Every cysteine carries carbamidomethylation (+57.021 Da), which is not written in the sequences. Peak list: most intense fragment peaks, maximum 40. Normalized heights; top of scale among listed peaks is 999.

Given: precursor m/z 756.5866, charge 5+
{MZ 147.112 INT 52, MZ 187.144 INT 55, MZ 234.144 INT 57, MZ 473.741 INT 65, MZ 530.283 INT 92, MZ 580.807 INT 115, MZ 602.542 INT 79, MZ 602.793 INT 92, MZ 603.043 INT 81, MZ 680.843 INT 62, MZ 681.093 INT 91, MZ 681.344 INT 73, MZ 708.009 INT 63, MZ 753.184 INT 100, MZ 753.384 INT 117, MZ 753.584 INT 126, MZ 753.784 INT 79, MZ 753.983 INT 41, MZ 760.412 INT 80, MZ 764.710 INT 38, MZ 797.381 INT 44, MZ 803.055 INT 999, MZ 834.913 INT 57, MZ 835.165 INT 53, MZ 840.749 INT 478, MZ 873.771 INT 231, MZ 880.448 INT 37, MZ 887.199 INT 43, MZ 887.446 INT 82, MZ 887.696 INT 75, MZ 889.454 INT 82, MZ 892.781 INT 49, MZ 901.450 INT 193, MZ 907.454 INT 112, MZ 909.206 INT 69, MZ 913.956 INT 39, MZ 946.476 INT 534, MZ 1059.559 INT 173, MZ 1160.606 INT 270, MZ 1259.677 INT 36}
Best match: RHRNMSVHLSPCFRDVELGDIVTIGECRPLSK
Conf.: 90%
Lower-ranked matches: none
Monoisotopic mass: 3777.8978 Da | Precursor error: -0.3 ppm | Explained intensity: 75% | Backbone bonds with an ion: 11 of 31 | From protein: Small ribosomal subunit protein uS17 (LOC113499276, A0A7E5W4F0) | Species: Trichoplusia ni | Neutral mass: 3777.897 Da
Matched peaks: y1+ 147.112, y2+ 234.144, y8++ 473.741, y9++ 530.283, y10++ 580.807, b17+++ 708.009, parent-NH3^5 753.184, parent-NH3^5 iso1 753.384, parent-NH3^5 iso2 753.584, parent-NH3^5 iso3 753.784, y6+ 760.412, b19+++ 764.710, b20+++ 803.055, b21+++ 840.749, b22+++ 873.771, y7+ 889.454, b23+++ 907.454, y8+ 946.476, y9+ 1059.559, y10+ 1160.606, y11+ 1259.677

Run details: Organism(s): Trichoplusia ni. Digestion of the proteins employed trypsin. For these measurements the instrument was Orbitrap Exploris 480 and fragmentation was done by HCD.